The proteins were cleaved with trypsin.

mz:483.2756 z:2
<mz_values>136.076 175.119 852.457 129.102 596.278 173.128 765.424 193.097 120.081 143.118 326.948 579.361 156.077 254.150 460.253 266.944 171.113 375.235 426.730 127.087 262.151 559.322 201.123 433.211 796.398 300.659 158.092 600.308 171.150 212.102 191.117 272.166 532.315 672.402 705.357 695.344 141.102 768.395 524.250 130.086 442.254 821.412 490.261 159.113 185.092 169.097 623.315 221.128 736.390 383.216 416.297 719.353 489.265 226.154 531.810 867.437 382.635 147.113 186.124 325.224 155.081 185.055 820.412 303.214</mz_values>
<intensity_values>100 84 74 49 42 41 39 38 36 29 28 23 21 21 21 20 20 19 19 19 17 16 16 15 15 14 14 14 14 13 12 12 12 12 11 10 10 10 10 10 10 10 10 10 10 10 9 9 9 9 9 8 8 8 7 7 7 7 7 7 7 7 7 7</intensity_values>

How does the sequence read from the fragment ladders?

For the precursor at m/z 483.2756 in charge state 2+, the neutral mass is 964.537 Da.

y ions in order from the C-terminus, measured from water plus a proton (19.018):
y1 175.119: +156.101 = R
y2 303.214: +128.095 = K
y3 416.297: +113.083 = L/I
y4 579.361: +163.064 = Y
y? 765.424: +186.063 = a mass that would fit W, or A + D, or E + G
y? 852.457: +87.033 = S
Beyond the last y ion, up to the whole peptide (MH+): 113.09 = L/I

Putting the steps together: LS<gap 186.063>YLKR. This is not a full sequence. Leu and Ile weigh the same, so both are written L.

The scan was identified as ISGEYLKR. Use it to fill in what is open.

The gap of 186.063 is GE, calculated 186.064.
The peptide's calculated mass is 964.534 Da.

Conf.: very high
Matched peaks: [(136.076, "Imm-Y"), (158.092, "y1-NH3"), (173.128, "a2"), (175.119, "y1"), (201.123, "b2"), (303.214, "y2"), (383.216, "y6^2"), (416.297, "y3"), (426.730, "y7^2"), (579.361, "y4"), (765.424, "y6"), (852.457, "y7")]